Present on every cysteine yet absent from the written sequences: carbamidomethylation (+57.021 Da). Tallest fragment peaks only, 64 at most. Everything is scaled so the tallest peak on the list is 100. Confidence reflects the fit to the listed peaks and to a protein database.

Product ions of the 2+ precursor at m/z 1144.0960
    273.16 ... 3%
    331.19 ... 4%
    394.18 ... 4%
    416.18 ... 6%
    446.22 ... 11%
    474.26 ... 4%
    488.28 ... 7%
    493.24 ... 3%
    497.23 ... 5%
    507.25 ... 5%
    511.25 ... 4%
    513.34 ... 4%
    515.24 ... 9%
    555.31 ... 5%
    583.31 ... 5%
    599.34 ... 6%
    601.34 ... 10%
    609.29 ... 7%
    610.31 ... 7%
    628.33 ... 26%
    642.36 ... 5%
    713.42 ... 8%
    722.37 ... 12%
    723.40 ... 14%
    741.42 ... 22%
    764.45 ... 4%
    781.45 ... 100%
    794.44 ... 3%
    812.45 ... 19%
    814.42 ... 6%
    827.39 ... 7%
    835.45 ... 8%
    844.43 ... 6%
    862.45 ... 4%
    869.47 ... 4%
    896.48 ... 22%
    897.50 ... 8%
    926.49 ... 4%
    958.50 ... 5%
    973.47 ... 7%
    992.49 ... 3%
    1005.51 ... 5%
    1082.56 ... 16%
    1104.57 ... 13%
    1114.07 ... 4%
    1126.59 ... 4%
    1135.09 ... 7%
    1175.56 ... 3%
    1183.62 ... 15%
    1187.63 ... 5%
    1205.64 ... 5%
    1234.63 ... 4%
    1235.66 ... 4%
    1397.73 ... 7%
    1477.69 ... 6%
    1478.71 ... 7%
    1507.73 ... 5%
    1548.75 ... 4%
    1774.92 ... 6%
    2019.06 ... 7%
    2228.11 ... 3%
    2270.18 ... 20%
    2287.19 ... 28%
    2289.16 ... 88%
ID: VTGLTTSTTELTWDPPVLAER
Match confidence: 90%
Formula: C101H163N25O35; Theoretical neutral mass: 2286.1743 Da; Error: +1.4 ppm; Matched intensity: 38%; Backbone bonds with an ion: 7 of 20; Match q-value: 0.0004; Protein match: Receptor-type tyrosine-protein phosphatase F (Ptprf, A2A8L5); Residues: 915-935; Stretches of unproven order: V1-S7, E10-L11, P15-V17, L18-R21
Fragment matches:
    273.16 ... 3% "?"
    331.19 ... 4% "?"
    394.18 ... 4% "?"
    416.18 ... 6% "?"
    446.22 ... 11% "?"
    474.26 ... 4% "?"
    488.28 ... 7% "y4"
    493.24 ... 3% "?"
    497.23 ... 5% "?"
    507.25 ... 5% "?"
    511.25 ... 4% "?"
    513.34 ... 4% "?"
    515.24 ... 9% "?"
    555.31 ... 5% "b6-H2O"
    583.31 ... 5% "y10-H2O^2"
    599.34 ... 6% "?"
    601.34 ... 10% "?"
    609.29 ... 7% "?"
    610.31 ... 7% "?"
    628.33 ... 26% "?"
    642.36 ... 5% "b7-H2O"
    713.42 ... 8% "?"
    722.37 ... 12% "?"
    723.40 ... 14% "?"
    741.42 ... 22% "?"
    764.45 ... 4% "?"
    781.45 ... 100% "y7"
    794.44 ... 3% "?"
    812.45 ... 19% "?"
    814.42 ... 6% "y14^2"
    827.39 ... 7% "?"
    835.45 ... 8% "?"
    844.43 ... 6% "b9-H2O"
    862.45 ... 4% "b9"
    869.47 ... 4% "?"
    896.48 ... 22% "y8"
    897.50 ... 8% "?"
    926.49 ... 4% "?"
    958.50 ... 5% "?"
    973.47 ... 7% "b10-H2O"
    992.49 ... 3% "?"
    1005.51 ... 5% "?"
    1082.56 ... 16% "y9"
    1104.57 ... 13% "b11"
    1114.07 ... 4% "?"
    1126.59 ... 4% "?"
    1135.09 ... 7% "parent-H2O^2"
    1175.56 ... 3% "?"
    1183.62 ... 15% "y10"
    1187.63 ... 5% "b12-H2O"
    1205.64 ... 5% "b12"
    1234.63 ... 4% "?"
    1235.66 ... 4% "?"
    1397.73 ... 7% "?"
    1477.69 ... 6% "?"
    1478.71 ... 7% "?"
    1507.73 ... 5% "?"
    1548.75 ... 4% "?"
    1774.92 ... 6% "?"
    2019.06 ... 7% "?"
    2228.11 ... 3% "?"
    2270.18 ... 20% "?"
    2287.19 ... 28% "parent"
    2289.16 ... 88% "?"

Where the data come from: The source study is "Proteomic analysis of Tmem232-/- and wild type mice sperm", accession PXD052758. The sample was sourced from Mus musculus. Recorded for this sample: material: sperm from caudal epididymis; time: 8 weeks old; multiplexed genotypes: Tmem232 knockout and wild type. Proteins were subjected to digestion with trypsin. Recorded on timsTOF Pro. Charge deconvolution was applied to those fragments whose charge was readable.